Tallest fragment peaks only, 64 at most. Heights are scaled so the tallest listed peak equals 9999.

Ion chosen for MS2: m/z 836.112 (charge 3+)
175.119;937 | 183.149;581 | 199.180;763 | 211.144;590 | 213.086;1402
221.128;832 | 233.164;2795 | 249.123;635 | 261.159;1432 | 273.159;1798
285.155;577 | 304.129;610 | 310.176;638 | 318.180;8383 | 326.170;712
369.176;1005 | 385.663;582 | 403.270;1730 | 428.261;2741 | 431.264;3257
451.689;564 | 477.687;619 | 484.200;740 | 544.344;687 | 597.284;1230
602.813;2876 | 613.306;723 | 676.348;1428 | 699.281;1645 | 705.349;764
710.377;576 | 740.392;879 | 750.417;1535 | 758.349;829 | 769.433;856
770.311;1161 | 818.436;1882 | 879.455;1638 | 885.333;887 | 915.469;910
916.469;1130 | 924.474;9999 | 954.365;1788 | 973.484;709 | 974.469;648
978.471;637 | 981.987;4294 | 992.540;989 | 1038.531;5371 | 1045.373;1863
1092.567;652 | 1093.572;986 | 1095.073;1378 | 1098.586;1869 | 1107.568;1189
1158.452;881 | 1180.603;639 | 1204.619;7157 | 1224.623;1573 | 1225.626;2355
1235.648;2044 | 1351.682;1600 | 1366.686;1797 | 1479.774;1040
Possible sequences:
#1 GLFIIDPDGVIMHS[Formyl]TINNLPVGR (prob. 0.50)
#2 GLFIIDPDGVIMHST[Formyl]INNLPVGR (prob. 0.35)
Localization is not certain.
Annotation, taking the likeliest candidate:
175.119;937 (y1) | 183.149;581 (internal LP-CO) | 199.180;763 (none) | 211.144;590 (internal LP) | 213.086;1402 (internal DP)
221.128;832 (none) | 233.164;2795 (internal LF-CO) | 249.123;635 (none) | 261.159;1432 (internal LF) | 273.159;1798 (none)
285.155;577 (none) | 304.129;610 (none) | 310.176;638 (none) | 318.180;8383 (b3) | 326.170;712 (internal IDP)
369.176;1005 (internal PDGV) | 385.663;582 (none) | 403.270;1730 (a4) | 428.261;2741 (y4) | 431.264;3257 (b4)
451.689;564 (none) | 477.687;619 (none) | 484.200;740 (none) | 544.344;687 (b5) | 597.284;1230 (none)
602.813;2876 (none) | 613.306;723 (none) | 676.348;1428 (none) | 699.281;1645 (none) | 705.349;764 (none)
710.377;576 (none) | 740.392;879 (y13^2) | 750.417;1535 (none) | 758.349;829 (none) | 769.433;856 (y7)
770.311;1161 (none) | 818.436;1882 (y15^2) | 879.455;1638 (none) | 885.333;887 (none) | 915.469;910 (y17-H2O^2)
916.469;1130 (none) | 924.474;9999 (y17^2) | 954.365;1788 (none) | 973.484;709 (none) | 974.469;648 (none)
978.471;637 (none) | 981.987;4294 (y18^2) | 992.540;989 (none) | 1038.531;5371 (y19^2) | 1045.373;1863 (none)
1092.567;652 (none) | 1093.572;986 (none) | 1095.073;1378 (y20^2) | 1098.586;1869 (y10) | 1107.568;1189 (none)
1158.452;881 (none) | 1180.603;639 (none) | 1204.619;7157 (none) | 1224.623;1573 (none) | 1225.626;2355 (none)
1235.648;2044 (y11) | 1351.682;1600 (none) | 1366.686;1797 (y12) | 1479.774;1040 (y13)

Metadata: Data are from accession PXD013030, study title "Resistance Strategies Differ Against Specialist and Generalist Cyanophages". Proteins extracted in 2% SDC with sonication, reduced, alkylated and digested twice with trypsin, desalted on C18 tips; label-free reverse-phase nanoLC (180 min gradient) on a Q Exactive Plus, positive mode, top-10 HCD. Experimental condition: organism: Synechococcus; treatment: uninfected. Peptides were generated by digestion with trypsin. Fragmentation by HCD.